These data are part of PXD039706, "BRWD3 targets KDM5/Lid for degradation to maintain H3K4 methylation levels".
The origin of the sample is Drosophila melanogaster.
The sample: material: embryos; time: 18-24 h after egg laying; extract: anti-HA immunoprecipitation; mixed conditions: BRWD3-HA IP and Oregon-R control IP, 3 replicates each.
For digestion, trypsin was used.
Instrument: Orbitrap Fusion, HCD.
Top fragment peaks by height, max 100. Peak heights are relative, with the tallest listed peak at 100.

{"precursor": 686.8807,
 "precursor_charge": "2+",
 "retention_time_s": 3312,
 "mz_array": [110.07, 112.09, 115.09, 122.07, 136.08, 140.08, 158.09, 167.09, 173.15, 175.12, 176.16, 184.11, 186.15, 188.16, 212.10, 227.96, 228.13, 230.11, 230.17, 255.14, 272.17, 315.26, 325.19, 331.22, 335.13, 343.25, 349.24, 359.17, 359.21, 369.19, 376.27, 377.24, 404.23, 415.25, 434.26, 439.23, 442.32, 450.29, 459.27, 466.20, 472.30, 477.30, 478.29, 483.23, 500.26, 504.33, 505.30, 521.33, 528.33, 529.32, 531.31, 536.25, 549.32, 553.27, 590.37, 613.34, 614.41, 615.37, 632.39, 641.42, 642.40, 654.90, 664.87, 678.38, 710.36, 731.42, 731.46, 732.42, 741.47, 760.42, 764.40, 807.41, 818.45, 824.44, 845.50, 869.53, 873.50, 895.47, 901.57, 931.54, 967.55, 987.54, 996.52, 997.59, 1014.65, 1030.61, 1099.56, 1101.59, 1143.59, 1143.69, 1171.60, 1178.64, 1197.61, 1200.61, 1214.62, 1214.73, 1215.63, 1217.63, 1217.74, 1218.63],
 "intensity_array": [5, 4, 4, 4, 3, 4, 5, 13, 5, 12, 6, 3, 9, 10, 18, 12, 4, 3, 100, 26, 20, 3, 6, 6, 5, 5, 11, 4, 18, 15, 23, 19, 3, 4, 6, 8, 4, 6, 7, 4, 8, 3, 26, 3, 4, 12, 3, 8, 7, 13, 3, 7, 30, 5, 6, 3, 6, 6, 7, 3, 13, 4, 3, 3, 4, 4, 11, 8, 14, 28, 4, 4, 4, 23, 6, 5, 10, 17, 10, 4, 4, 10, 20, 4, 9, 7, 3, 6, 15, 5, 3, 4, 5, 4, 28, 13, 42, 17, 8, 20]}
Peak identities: imm. R-NH3 (112.09), y(1)-NH3 (158.09), y(1) (175.12), whole tag (230.17), y(2)-NH3 (255.14), y(2) (272.17), PNL internal (325.19), a(1) (349.24), y(3)-NH3 (369.19), b(1) (377.24), PNLN internal (439.23), a(2) (450.29), b(2) (478.29), y(4)-NH3 (483.23), y(4) (500.26), a(3) (521.33), b(3)-H2O (531.31), b(3) (549.32), PNLNN internal (553.27), y(5) (613.34), y(6)-NH3 (710.36), a(5) (732.42), b(5) (760.42), y(7)-NH3 (807.41), y(7) (824.44), a(6) (845.50), b(6) (873.50), y(8) (895.47), b(7) (987.54), y(9) (996.52), b(8) (1101.59)
Best match: [+229.1629]-FTAPNLNNPR
Confidence: near certain, 99%
Mods: a TMT 6/10/11-plex tag on the N-terminus
Molecular formula: C58[13C]4H98N17[15N]O17
Theoretical neutral mass: 1371.7462 Da
Intensity explained: 45%
Backbone bonds with an ion: 8 of 9
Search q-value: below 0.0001
Source protein: Tyrosine-protein kinase hopscotch (hop, Q24592)
Protein positions: 981-990
Organism: Drosophila melanogaster
Observed mass: 1371.747 Da